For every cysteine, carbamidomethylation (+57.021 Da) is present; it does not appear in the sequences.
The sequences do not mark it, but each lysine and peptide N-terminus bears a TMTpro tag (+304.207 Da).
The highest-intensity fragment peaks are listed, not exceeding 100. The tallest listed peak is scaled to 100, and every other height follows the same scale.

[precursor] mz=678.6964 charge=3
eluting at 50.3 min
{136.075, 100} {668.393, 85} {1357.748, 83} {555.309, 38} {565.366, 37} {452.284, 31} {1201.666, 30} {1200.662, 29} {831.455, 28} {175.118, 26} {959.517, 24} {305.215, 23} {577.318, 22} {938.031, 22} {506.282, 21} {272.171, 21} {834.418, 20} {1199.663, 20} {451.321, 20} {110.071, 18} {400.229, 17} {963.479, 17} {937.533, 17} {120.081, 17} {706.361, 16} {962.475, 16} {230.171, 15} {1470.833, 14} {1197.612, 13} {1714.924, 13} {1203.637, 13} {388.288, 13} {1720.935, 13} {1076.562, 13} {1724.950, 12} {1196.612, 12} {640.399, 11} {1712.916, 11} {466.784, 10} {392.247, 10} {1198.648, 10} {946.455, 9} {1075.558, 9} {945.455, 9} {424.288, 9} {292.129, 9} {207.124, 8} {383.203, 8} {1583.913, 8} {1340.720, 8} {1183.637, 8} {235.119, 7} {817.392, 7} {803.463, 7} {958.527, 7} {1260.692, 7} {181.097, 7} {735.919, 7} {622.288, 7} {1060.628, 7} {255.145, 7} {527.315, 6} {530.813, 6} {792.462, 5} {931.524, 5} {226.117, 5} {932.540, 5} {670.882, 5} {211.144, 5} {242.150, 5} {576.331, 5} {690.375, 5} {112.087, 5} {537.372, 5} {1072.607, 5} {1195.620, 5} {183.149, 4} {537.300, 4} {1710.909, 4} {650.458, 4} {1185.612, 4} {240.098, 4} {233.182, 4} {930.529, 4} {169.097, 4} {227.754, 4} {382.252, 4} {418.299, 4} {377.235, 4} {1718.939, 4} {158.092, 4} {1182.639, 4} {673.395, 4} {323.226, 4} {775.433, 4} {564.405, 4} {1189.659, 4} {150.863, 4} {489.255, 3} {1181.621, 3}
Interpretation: SYLYQLQQEAPHPR
Certainty: confident, 99%
PTMs: only the fixed ones; Molecular formula: C86[13C]7H141N23[15N]2O26; Calculated monoisotopic mass: 2033.0655 Da; Backbone bonds with an ion: 12 of 13; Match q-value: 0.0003; Protein match: N-chimaerin (CHN1, P15882); Position in protein: 18-31; Taxon: Homo sapiens; Residues whose order the peaks leave open: P11-H12
Matched peaks: 110.071 -> imm. H, 112.087 -> imm. R-NH3, 136.075 -> imm. Y, 158.092 -> y1-NH3, 169.097 -> int AP, 175.118 -> y1, 207.124 -> int PH-CO, 235.119 -> int PH, 242.150 -> int QL, 255.145 -> y2-NH3, 272.171 -> y2, 292.129 -> int YQ, 305.215 -> whole tag, 392.247 -> b1, 489.255 -> y4-NH3, 506.282 -> y4, 527.315 -> a2, 537.300 -> b2-H2O, 555.309 -> b2, 577.318 -> y5, 640.399 -> a3, 668.393 -> b3, 706.361 -> y6, 803.463 -> a4, 817.392 -> y7-NH3, 831.455 -> b4, 834.418 -> y7, 931.524 -> a5, 945.455 -> y8-NH3, 946.455 -> y8-NH3 13C, 959.517 -> b5, 962.475 -> y8, 963.479 -> y8 13C, 1072.607 -> b6, 1075.558 -> y9, 1182.639 -> b7-H2O, 1183.637 -> b7-NH3, 1185.612 -> y10-H2O, 1200.662 -> b7, 1201.666 -> b7 13C, 1203.637 -> y10

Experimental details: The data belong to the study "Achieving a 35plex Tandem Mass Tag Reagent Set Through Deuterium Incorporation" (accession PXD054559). The sample material stems from Homo sapiens. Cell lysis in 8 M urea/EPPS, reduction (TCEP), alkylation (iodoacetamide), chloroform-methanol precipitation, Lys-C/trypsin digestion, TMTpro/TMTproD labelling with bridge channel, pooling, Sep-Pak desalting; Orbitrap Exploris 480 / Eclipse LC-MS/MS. The sample: material: cells. Enzyme: trypsin. Tandem mass spectra were obtained by HCD.